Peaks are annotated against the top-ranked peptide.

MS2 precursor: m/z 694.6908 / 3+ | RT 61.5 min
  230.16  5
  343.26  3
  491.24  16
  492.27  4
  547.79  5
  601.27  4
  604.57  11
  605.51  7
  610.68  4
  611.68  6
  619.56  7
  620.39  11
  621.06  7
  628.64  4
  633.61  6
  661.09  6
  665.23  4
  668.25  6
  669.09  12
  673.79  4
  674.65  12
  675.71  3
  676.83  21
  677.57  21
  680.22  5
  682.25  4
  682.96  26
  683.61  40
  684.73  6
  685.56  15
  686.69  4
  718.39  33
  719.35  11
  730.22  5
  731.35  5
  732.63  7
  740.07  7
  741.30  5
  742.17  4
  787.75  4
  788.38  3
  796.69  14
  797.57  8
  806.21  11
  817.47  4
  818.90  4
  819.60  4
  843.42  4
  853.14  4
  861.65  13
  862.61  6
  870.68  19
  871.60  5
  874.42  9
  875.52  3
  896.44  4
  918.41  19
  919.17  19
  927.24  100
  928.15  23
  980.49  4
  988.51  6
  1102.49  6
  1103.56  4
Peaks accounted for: 491.24: y4+, 718.39: y6+, 817.47: y7+, 874.42: y8+, 988.51: y9+, 1102.49: y10+, 620.39: y11++, 676.83: y12++, 806.21: y14++, 870.68: y15++, 927.24: y16++, 230.16: b2+, 343.26: b3+, 601.27: b5+, 730.22: b6+, 843.42: b7+, 980.49: b8+, 547.79: b9++, 682.96: b12++, 740.07: b13++, 796.69: b14++, 861.65: y15-H2O++, 604.57: y5+ or b10++, 918.41: y16-NH3++ or y16-H2O++, 492.27: y4+ M+1, 719.35: y6+ M+1, 875.52: y8+ M+1, 1103.56: y10+ M+1
Proposed peptide: TKLEEEIHNNGVNLSTQR (confidence 0.99)
Modifications: none | Molecular formula: C86H144N28O32 | Explained intensity: 57% | Cleavages seen: 13 of 17 | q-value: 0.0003 | Precursor neutral mass: 2081.051 Da | Order not fixed by the main ion series: T1-K2, S15-R18

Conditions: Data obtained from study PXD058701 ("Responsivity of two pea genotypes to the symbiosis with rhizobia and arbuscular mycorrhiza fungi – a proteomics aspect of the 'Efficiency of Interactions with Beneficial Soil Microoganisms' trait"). Source species: Lathyrus oleraceus. The study compares root proteome responses of a highly symbiotically responsive pea genotype (k-8274) and a low-responsive genotype (k-3358) grown in non-sterile soil. Plants were left uninoculated, given mineral nitrogen, inoculated with rhizobia, or co-inoculated with rhizobia and arbuscular mycorrhizal fungi, and roots were harvested after four weeks. This deposit holds only a subset of runs (control and rhizobia plus AMF). Recorded for this sample: strain: k-3358 (low responsive); material: root; treatment: non-inoculated control; time: 4 weeks growth; medium: non-sterile soil. Digestion was done with trypsin. Run on LTQ Orbitrap, fragmented with CID. Fragment masses are of low resolution, good to about 0.5 m/z.